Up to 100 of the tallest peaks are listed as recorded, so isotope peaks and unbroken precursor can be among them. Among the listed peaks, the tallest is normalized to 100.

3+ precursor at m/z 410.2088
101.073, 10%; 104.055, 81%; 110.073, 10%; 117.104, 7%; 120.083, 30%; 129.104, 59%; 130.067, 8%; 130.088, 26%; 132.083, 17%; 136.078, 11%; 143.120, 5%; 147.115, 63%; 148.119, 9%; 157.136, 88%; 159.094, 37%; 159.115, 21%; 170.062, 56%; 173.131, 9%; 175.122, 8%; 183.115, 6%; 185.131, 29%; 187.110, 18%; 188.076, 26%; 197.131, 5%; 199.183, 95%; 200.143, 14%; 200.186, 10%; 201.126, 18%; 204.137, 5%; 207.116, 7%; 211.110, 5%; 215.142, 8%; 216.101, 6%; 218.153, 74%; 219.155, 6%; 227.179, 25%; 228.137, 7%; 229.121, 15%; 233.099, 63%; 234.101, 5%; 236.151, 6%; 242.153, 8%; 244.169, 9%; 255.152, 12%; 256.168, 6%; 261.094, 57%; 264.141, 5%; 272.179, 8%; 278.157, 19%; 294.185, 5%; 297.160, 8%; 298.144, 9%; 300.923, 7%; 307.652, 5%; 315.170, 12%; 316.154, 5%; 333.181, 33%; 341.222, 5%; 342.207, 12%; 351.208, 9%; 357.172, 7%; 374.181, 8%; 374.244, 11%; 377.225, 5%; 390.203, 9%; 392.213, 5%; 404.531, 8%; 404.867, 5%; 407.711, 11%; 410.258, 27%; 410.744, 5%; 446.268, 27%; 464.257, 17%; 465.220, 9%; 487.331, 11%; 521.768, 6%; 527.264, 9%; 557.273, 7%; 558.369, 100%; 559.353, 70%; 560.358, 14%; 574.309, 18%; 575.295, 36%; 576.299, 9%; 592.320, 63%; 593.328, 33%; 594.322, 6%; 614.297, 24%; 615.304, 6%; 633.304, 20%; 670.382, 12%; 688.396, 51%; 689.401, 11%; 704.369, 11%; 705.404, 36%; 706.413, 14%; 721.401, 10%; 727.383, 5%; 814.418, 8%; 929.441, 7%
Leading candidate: WLDSLSHNEK
How sure: good, 90%
Other contenders: none
Modifications: none
Matched intensity: 16%
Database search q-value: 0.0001
Protein: DEAD/DEAH box helicase family protein (KII88_09180, A0AB35G1V1)
Residues: 413-422
Protein's organism: Leuconostoc gelidum
Stretches of unproven order: N8-E9
Ions assigned: 147.115 [y1], 129.104 [y1-18], 159.094 [Imm-W], 130.088 [y1-17], 614.297 [y5], 407.711 [y7^2+], 110.073 [Imm-H], 465.220 [y8^2+], 527.264 [y4], 148.119 [y1 13C], 390.203 [y3], 814.418 [y7], 272.179 [a2], 404.531 [precursor-17^3+], 929.441 [y8], 615.304 [y5 13C], 521.768 [y9^2+], 404.867 [precursor-17^3+ 13C], 727.383 [y6], 307.652 [y5^2+]
Likely interfering peptide: LLQSVMK, 2+, precursor 409.75. Ions: 227.179 [b2], 278.157 [y2], 377.225 [y3], 464.257 [y4], 592.320 [y5], 705.404 [y6]

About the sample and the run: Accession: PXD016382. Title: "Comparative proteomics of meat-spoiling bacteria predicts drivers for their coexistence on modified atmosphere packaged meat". Experimental condition: material: bacterial cells; medium: meat simulation medium; time: exponential growth phase. The digesting enzyme was trypsin. Instrument = Q Exactive HF-X; fragmentation = HCD.